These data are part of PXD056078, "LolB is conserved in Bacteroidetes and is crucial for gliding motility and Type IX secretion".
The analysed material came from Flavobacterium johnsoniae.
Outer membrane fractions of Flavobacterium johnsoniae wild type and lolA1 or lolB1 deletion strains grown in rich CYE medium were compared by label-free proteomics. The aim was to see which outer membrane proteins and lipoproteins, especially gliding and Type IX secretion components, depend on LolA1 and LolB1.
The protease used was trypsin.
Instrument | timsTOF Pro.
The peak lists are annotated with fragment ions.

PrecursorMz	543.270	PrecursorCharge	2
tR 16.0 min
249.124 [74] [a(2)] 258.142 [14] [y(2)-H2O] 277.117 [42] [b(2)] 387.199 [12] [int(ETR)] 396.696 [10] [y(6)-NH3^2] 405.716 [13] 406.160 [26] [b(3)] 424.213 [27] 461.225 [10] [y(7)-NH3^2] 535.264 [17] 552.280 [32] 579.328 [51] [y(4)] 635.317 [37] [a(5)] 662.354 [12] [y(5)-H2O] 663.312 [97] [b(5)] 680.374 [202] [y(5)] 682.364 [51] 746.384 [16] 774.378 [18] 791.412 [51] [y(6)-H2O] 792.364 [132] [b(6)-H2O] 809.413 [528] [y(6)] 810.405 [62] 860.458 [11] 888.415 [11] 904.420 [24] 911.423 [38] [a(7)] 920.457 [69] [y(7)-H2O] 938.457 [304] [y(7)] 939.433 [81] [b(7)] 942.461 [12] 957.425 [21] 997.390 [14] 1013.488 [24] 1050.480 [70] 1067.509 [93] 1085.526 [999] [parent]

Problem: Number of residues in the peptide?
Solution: Length: 8 residues.

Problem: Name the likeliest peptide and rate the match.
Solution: FEETRFEK (prob. 0.99)